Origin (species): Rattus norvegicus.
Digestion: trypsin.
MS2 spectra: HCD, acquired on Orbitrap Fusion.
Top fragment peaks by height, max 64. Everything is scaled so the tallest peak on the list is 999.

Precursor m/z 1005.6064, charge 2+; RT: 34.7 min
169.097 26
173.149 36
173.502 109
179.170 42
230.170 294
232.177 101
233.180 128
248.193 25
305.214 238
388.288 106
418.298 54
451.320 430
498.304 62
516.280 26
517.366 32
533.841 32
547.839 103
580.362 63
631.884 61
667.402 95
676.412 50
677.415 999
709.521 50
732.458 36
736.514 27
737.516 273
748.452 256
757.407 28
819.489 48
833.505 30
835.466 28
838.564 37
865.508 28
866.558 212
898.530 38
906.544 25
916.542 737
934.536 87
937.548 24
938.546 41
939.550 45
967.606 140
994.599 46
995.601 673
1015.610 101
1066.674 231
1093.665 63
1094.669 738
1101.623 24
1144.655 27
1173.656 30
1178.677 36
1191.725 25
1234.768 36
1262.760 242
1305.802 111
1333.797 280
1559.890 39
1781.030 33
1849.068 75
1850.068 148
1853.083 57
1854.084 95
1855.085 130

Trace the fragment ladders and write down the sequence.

The precursor appears at m/z 1005.6064 with charge 2+; its neutral mass is 2009.198 Da.

y series from the C-terminal end, starting value H2O + H+ (19.018):
y1 451.320: +432.302 = K(+304.21)
y2 580.362: +129.042 = E
y3 677.415: +97.053 = P
y4 748.452: +71.037 = A
y5 819.489: +71.037 = A
y6 916.542: +97.053 = P
y7 1015.610: +99.068 = V
y8 1144.655: +129.045 = E
Step from the final y ion to the whole peptide (MH+): 865.55 = tentatively E + K(+304.21), after taking off the terminal +304.21, order unknown

b series, N-terminal residue first, counted from a proton (1.007):
b1 737.516: +736.509 = K(+304.21) with the terminal +304.21
b2 866.558: +129.042 = E
b3 995.601: +129.043 = E
b4 1094.669: +99.068 = V
b5 1191.725: +97.056 = P
b6 1262.760: +71.035 = A
b7 1333.797: +71.037 = A
b9 1559.890: +226.093 = tentatively E + P, order unknown
From the last b ion to the whole peptide (MH+, less water): 432.30 = K(+304.21)

The match is the peptide (+304.21)-K(+304.21)EEVPAAPEK(+304.21). Its calculated mass is 2009.198 Da.

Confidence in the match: 99%
Assignments:
169.097: internal PA
305.214: cleaved tag
451.320: y1
580.362: y2
631.884: b6^2
667.402: b7^2
677.415: y3
709.521: a1
737.516: b1
748.452: y4
819.489: y5
838.564: a2
866.558: b2
898.530: y6-H2O
916.542: y6
967.606: a3
995.601: b3
1015.610: y7
1066.674: a4
1094.669: b4
1144.655: y8
1191.725: b5
1234.768: a6
1262.760: b6
1305.802: a7
1333.797: b7
1559.890: b9